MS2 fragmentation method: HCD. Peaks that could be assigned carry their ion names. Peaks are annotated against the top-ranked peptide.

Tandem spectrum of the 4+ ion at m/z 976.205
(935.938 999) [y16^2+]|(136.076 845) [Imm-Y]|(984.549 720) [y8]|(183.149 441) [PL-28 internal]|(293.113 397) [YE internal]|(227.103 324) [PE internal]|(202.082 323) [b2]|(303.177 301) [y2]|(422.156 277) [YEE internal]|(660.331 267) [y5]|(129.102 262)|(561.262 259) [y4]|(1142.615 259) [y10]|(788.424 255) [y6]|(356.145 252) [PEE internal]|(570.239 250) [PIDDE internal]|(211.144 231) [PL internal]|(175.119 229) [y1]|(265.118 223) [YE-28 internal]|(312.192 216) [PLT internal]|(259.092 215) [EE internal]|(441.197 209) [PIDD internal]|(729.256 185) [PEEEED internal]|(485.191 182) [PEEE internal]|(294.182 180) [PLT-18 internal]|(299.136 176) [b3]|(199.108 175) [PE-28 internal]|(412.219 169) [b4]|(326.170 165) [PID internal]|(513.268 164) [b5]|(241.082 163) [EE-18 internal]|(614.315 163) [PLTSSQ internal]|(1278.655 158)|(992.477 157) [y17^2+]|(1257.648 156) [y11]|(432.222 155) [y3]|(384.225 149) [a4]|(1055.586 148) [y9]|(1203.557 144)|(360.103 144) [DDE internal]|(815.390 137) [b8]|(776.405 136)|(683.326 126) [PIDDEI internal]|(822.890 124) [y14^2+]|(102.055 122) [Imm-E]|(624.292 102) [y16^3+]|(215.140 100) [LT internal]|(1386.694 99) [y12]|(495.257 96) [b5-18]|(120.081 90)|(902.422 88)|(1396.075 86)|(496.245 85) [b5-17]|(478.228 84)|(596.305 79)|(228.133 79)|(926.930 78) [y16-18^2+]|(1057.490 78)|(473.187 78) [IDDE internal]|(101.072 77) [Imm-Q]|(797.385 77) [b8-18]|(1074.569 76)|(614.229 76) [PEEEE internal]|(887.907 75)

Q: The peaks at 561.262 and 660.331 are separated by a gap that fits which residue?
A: Gap of 99.069 observed, consistent with residue mass 99.068 for valine (V).

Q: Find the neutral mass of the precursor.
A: The m/z less the proton mass (1.00728), all multiplied by 4, is 3900.791 Da.

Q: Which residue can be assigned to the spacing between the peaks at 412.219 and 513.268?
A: Gap of 101.049 observed, consistent with residue mass 101.048 for threonine (T).

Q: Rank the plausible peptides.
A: SNPLTSSQPIDDEIYEELPEEEEDSAPVKVEEQR
Reliability: near certain

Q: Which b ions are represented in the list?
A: b2, b3, b4, b5 and b8.

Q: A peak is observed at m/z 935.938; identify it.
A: Ion y16^2+ is the peak at m/z 935.938: the last 16 residues (PEEEEDSAPVKVEEQR), charge 2+.